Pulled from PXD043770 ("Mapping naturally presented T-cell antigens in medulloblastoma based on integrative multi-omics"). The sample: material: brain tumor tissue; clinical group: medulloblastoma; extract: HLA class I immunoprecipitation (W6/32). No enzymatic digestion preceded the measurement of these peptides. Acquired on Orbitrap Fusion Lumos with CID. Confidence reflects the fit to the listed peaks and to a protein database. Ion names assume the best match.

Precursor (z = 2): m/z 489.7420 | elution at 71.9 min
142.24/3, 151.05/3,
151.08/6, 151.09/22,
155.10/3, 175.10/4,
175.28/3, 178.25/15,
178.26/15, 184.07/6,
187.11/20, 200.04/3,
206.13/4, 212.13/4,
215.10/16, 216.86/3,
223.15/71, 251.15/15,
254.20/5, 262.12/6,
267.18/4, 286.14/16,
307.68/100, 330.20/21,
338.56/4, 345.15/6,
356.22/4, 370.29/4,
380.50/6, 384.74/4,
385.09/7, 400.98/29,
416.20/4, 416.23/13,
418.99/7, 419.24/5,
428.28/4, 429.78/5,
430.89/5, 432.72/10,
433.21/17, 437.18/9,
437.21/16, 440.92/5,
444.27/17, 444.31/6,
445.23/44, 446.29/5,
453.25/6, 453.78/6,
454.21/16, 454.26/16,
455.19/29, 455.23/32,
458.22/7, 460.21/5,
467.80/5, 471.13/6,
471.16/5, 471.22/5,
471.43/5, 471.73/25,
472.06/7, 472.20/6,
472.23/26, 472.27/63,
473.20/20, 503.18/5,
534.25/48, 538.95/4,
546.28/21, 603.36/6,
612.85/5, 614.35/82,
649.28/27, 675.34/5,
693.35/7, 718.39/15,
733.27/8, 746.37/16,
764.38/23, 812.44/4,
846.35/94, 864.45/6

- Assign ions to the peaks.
  330.20: y3 | 445.23: y4 | 546.28: y5 | 693.35: y6 | 764.38: y7 | 215.10: b2 | 286.14: b3 | 433.21: b4 | 534.25: b5 | 649.28: b6 | 746.37: y7-H2O | 187.11: a2

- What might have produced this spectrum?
  DVAFTDPTL
Probability: 99%
Also possible: none close

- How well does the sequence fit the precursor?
  That is an error of -1.2 ppm, since the calculated m/z is 489.7426.

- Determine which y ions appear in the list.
  y3, y4, y5, y6 and y7.

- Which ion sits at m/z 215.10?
  That's b2 at m/z 215.10, in other words the first 2 residues (DV), charge 1+.

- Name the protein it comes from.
  Inositol polyphosphate 1-phosphatase (INPP1, P49441), residues 128 to 136.